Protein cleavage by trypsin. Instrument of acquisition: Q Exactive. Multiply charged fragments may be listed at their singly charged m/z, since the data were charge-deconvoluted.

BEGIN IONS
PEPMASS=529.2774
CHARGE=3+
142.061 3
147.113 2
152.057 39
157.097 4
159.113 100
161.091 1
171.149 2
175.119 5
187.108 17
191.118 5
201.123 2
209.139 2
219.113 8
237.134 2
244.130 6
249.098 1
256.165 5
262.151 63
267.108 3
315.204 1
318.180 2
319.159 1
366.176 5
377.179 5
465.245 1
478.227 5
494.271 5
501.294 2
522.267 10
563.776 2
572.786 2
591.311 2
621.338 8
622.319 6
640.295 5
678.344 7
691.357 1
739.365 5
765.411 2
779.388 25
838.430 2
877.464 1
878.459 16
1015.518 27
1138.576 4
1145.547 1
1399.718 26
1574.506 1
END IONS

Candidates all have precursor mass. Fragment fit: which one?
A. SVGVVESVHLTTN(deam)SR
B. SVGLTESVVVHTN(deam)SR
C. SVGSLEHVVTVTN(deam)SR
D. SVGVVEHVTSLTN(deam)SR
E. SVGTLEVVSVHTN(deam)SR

Pick D, SVGVVEHVTSLTN(deam)SR.

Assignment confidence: high
Matched peaks:
175.119 → y1
262.151 → y2
377.179 → y3
478.227 → y4
591.311 → y5
678.344 → y6
779.388 → y7
878.459 → y8
1015.518 → y9
572.786 → y10++
622.319 → y11++
1399.718 → y13
187.108 → b2
244.130 → b3
563.776 → y10-H2O++
691.357 → y13-H2O++
159.113 → a2
157.097 → internal-VG
201.123 → internal-VT
209.139 → internal-HV-CO
237.134 → internal-HV
249.098 → internal-EH-H2O
256.165 → internal-VGV
267.108 → internal-EH
366.176 → internal-VEH
465.245 → internal-VVEH